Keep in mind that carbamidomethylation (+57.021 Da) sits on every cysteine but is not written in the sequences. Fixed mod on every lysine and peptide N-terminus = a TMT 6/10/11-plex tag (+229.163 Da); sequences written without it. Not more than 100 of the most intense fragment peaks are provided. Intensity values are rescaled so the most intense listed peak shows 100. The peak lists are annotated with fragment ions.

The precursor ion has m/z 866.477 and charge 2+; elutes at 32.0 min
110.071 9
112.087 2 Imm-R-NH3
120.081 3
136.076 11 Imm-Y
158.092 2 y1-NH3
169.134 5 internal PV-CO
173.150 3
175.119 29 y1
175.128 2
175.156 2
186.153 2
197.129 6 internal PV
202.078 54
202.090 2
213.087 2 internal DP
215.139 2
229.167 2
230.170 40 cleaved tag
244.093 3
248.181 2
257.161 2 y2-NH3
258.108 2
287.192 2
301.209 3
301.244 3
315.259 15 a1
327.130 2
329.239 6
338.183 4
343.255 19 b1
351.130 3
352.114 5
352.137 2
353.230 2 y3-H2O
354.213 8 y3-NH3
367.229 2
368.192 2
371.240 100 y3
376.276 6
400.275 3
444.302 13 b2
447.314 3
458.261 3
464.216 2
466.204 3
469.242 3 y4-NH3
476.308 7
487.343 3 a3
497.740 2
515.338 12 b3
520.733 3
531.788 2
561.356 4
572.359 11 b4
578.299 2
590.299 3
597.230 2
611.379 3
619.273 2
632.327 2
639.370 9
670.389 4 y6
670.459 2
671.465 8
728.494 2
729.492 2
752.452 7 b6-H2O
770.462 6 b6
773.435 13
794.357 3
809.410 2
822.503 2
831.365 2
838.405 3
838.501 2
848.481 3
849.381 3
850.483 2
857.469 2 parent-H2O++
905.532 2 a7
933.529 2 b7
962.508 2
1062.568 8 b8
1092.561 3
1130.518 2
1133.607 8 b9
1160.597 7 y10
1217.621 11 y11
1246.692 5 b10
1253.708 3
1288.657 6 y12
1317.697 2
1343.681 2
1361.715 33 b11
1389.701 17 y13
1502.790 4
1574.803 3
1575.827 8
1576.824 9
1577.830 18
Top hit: ITAGPTYEALDPVR, 50% or ITAGPTYEAIDPVR, 50%
Mass alone cannot separate the I and L versions.
Measured neutral mass: 1730.939 Da

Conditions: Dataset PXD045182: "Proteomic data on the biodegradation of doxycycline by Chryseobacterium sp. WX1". The sample comes from Chryseobacterium sp. P567. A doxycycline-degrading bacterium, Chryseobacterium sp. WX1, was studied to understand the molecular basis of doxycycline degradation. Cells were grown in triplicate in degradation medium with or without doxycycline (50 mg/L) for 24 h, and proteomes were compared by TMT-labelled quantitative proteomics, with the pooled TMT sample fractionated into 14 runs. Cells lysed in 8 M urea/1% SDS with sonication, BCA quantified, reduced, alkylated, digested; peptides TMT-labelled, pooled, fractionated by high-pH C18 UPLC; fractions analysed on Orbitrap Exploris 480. The proteins underwent trypsin digestion. The instrument was Orbitrap Exploris 480, and the fragmentation method was HCD.